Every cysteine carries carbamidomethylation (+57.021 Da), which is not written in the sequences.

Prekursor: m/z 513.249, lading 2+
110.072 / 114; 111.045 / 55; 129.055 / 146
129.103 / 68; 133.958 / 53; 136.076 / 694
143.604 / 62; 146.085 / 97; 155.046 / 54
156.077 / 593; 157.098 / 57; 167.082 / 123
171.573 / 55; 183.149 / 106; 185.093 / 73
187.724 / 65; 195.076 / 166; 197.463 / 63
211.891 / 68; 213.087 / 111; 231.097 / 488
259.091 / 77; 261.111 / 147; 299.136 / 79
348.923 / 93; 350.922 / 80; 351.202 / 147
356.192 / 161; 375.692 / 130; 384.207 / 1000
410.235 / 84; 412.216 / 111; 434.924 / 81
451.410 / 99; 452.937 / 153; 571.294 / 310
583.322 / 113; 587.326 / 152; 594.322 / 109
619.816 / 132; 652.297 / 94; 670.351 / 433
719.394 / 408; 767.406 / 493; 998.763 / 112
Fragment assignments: 156.077 -> y1+ +H, 356.192 -> y3+ +SI, 583.322 -> y5+ +NL, 670.351 -> y6+ +S, 767.406 -> y7+ +P, 384.207 -> y7++, 259.091 -> b2+ +EE, 375.692 -> y7-NH3++, 652.297 -> b6-H2O+, 231.097 -> a2+, 157.098 -> int PS-CO, 167.082 -> int PS-H2O, 185.093 -> int PS, 299.136 -> int PSN, 110.072 -> imm. H
Call: EEPSNLSIH 99%
Molecular formula: C43H68N12O17
Share of listed intensity explained: 50%
Neutral mass: 1024.483 Da
Order not shown by the fragments: N5-L6, S7-I8

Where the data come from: The specimen is from Homo sapiens. How were the ions fragmented? By HCD.